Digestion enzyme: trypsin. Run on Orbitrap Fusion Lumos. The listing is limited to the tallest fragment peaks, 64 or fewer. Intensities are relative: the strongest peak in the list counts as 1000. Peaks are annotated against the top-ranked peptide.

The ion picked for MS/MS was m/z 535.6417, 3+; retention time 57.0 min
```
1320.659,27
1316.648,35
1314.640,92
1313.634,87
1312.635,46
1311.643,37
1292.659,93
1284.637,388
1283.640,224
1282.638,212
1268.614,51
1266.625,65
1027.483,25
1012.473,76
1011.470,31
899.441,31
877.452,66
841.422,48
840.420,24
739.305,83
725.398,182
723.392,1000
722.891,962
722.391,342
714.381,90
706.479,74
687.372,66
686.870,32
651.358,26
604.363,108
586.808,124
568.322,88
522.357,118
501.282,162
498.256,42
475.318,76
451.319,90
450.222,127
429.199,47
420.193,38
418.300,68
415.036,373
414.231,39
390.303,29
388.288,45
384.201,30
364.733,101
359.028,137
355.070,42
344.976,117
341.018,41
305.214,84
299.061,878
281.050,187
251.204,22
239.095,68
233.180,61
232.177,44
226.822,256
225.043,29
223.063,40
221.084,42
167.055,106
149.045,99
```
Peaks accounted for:
* 451.319 = y1 +K(+304.21)
* 522.357 = y2 +A
* 706.479 = y4 +AI
* 501.282 = y7++ +TGD(+21.98)
* 418.300 = b1 +(+304.21)-L
* 475.318 = b2 +G
* 604.363 = b3 +E
* 899.441 = b6 +TGD(+21.98)
* 390.303 = a1
* 305.214 = cleaved tag
Candidate: (+304.21)-LGETGDAIAK(+304.21) plus a sodium ion in place of a proton (+21.982 Da), site not determined
Confidence: tentative, 40%
Runners-up: anything else (tentative, 60%)
Neutral mass: 1603.903 Da